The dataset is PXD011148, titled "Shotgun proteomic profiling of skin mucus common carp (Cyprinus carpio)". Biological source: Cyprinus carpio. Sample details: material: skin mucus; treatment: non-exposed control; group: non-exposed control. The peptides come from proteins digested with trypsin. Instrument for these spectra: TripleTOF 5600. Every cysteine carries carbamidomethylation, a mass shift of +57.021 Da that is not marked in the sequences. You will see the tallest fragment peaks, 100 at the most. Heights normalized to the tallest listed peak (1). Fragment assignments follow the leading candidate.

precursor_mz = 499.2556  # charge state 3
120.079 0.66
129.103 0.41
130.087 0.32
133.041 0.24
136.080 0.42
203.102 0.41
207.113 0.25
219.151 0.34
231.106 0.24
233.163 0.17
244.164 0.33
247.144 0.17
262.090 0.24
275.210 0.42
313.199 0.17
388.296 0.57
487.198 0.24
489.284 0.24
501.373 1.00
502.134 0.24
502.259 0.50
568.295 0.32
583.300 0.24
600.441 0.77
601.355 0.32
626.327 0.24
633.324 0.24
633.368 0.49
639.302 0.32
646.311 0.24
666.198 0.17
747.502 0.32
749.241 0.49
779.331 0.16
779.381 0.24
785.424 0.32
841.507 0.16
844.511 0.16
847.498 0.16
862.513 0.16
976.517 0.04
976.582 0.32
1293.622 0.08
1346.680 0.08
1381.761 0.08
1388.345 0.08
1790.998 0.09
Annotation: 501.373 (y4); 600.441 (y5); 120.079 (imm. F); 388.296 (y3); 749.241 (b6); 275.210 (y2); 129.103 (y1-18); 203.102 (a2); 130.087 (y1-17); 747.502 (y6); 976.582 (y8); 133.041 (imm. C(cam)); 633.324 (y10^2+)
Ranking:
#1 TECENDFVLIKK, 99%
Chemical formula: C65H106N16O22S
Calculated mass: 1494.7388 Da
Error: +4.1 ppm
Share of listed intensity explained: 45%
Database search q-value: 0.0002
Residues the ladder does not order: T1-E2, C3-E4, N5-D6